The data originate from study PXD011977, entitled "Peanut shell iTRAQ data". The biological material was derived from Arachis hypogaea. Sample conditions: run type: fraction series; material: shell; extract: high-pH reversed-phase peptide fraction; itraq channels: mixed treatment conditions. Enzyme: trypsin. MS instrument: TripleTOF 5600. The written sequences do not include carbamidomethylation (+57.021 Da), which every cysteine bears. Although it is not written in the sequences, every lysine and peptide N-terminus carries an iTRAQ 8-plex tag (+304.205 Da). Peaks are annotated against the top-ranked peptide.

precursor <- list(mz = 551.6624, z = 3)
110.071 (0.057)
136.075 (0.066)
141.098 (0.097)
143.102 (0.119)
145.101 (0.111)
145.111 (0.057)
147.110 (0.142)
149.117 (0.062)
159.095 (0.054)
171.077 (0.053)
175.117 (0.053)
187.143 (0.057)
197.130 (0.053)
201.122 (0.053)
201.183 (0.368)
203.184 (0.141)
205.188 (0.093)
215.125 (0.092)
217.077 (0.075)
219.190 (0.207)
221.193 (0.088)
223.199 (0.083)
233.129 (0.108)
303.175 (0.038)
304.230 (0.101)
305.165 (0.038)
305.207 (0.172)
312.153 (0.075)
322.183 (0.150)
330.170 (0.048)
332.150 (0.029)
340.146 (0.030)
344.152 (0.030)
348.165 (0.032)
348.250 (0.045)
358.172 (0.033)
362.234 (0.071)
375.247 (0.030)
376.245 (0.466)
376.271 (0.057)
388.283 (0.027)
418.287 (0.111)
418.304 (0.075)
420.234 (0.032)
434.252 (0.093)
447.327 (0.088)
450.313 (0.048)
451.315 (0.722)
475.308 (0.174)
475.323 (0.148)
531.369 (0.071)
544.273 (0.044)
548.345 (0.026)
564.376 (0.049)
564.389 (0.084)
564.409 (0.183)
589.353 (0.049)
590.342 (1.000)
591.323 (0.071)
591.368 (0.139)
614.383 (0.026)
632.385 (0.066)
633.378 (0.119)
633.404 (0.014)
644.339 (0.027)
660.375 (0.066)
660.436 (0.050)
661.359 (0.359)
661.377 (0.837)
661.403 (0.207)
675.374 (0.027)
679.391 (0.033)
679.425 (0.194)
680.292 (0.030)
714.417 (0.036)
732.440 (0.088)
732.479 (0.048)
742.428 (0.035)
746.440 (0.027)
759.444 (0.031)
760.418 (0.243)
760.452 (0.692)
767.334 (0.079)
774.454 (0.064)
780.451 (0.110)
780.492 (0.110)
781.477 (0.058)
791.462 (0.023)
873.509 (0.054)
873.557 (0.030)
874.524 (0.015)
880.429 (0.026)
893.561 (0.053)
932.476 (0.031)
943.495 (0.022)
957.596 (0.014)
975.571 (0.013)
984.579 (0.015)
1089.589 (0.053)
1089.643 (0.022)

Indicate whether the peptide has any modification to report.
Negative.

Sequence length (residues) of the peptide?
10 residues long.

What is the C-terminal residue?
Lysine, written K.

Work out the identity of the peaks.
{"b3": 590.342, "b4": 661.377, "y1": 451.315, "b5": 760.452, "b1": 376.245, "y3-H2O": 661.403, "y3": 679.425, "y2": 564.409, "tag ion": 305.207, "b2": 475.323, "a4": 633.378, "y4": 780.492, "a2": 447.327, "internal-TD": 217.077, "internal-ITD-H2O": 312.153, "b8": 1089.589, "y5": 893.561, "internal-ITD": 330.170, "a1": 348.250, "b5-H2O": 742.428, "b6": 873.557, "y6-NH3": 975.571}

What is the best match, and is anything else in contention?
AVDAVITDLK (confidence 0.99)